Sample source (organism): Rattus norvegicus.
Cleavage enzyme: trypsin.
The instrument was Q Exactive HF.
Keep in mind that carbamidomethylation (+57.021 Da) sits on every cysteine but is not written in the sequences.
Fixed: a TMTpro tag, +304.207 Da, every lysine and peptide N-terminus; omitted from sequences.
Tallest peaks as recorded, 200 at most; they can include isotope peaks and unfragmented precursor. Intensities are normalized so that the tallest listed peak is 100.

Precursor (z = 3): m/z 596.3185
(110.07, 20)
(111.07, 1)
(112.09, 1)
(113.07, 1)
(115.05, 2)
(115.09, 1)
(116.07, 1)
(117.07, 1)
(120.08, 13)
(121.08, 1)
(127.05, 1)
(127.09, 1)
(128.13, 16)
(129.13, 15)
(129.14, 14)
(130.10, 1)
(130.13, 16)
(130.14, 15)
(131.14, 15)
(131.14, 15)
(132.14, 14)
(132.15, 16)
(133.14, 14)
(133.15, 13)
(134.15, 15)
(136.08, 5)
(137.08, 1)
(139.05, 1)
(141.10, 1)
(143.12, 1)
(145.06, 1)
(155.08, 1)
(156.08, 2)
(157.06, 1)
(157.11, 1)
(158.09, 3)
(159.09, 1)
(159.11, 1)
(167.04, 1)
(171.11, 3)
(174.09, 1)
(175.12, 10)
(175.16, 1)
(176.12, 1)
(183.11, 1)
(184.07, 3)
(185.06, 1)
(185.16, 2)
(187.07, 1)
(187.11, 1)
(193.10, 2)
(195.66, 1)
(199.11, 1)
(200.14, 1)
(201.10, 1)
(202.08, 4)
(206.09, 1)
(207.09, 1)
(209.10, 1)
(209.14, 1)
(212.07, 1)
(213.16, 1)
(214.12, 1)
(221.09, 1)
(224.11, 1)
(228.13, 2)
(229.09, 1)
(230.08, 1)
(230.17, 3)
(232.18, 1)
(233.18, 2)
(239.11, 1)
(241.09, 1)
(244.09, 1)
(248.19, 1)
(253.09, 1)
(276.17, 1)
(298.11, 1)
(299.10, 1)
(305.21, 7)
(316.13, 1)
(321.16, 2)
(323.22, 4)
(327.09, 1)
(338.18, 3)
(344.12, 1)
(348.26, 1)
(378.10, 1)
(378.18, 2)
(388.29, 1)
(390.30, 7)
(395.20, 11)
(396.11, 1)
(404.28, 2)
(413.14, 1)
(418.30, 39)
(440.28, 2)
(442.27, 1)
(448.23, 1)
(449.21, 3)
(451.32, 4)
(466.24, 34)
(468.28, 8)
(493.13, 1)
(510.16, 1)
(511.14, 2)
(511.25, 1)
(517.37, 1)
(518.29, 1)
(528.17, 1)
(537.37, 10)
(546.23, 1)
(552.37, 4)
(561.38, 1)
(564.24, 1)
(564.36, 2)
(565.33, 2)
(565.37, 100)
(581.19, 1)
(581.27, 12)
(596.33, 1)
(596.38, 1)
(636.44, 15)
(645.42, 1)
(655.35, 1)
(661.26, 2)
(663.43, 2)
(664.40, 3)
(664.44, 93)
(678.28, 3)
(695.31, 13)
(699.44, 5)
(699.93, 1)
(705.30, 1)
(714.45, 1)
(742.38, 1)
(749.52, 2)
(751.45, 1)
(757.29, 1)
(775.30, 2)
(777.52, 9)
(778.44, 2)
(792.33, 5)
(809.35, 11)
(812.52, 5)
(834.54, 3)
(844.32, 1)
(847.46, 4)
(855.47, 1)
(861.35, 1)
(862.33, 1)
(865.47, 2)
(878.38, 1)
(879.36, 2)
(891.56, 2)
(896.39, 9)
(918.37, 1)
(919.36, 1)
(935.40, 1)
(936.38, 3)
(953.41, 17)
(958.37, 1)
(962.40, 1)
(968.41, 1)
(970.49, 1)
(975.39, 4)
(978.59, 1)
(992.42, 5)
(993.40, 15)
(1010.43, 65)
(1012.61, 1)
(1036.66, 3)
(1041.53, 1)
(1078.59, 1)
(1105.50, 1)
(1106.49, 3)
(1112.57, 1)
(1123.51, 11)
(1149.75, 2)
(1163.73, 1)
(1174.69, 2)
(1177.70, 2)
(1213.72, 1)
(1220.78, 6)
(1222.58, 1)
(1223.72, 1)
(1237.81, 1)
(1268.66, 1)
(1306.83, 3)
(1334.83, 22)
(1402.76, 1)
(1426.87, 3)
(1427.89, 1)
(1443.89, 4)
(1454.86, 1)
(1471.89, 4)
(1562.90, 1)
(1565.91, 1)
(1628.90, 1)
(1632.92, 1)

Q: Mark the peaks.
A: 175.12 (y1); 338.18 (y2); 395.20 (y3); 466.24 (y4); 581.27 (y5); 695.31 (y6); 809.35 (y7); 896.39 (y8); 953.41 (y9); 1010.43 (y10); 1123.51 (y11); 1222.58 (y12); 418.30 (b1); 565.37 (b2); 664.44 (b3); 777.52 (b4); 834.54 (b5); 891.56 (b6); 978.59 (b7); 157.11 (y1-H2O); 158.09 (y1-NH3); 321.16 (y2-NH3); 378.18 (y3-NH3); 449.21 (y4-NH3); 564.24 (y5-NH3); 678.28 (y6-NH3); 792.33 (y7-NH3); 878.38 (y8-H2O); 879.36 (y8-NH3); 935.40 (y9-H2O); 936.38 (y9-NH3); 992.42 (y10-H2O); 993.40 (y10-NH3); 1105.50 (y11-H2O); 1106.49 (y11-NH3); 390.30 (a1); 537.37 (a2); 636.44 (a3); 749.52 (a4); 115.05 (int(GG)); 117.07 (int(GS-CO)); 127.05 (int(GS-H2O)); 143.12 (int(IG-CO)); 145.06 (int(GS)); 171.11 (int(IG)); 174.09 (int(SN-CO)); 184.07 (int(SN-H2O)); 185.16 (int(VI-CO)); 187.07 (int(DA)); 193.10 (int(GY-CO)); 201.10 (int(NN-CO)); 202.08 (int(SN)); 213.16 (int(VI)); 221.09 (int(GY)); 228.13 (int(IGG)); 229.09 (int(NN)); 230.08 (int(ND)); 244.09 (int(DAG)); 298.11 (int(SNN-H2O)); 316.13 (int(SNN)); 344.12 (int(NND)); 112.09 (immonium R-NH3); 120.08 (immonium F); 136.08 (immonium Y); 305.21 (whole tag); 128.13 (reporter ion); 129.13 (reporter ion); 129.14 (reporter ion); 130.13 (reporter ion); 130.14 (reporter ion); 131.14 (reporter ion); 131.14 (reporter ion); 132.14 (reporter ion); 132.15 (reporter ion); 133.14 (reporter ion); 133.15 (reporter ion); 134.15 (reporter ion); 121.08 (immonium F isotope); 137.08 (immonium Y isotope); 176.12 (y1 isotope)

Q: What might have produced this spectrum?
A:
  LFVIGGSNNDAGYR | 99%

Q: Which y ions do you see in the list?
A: y1, y2, y3, y4, y5, y6, y7, y8, y9, y10, y11 and y12.

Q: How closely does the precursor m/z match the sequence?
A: The m/z calculates to 596.3184, so the error is +0.1 ppm.

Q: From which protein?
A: Kelch-like protein 22 (Klhl22, D3ZZC3), residues 495 to 508.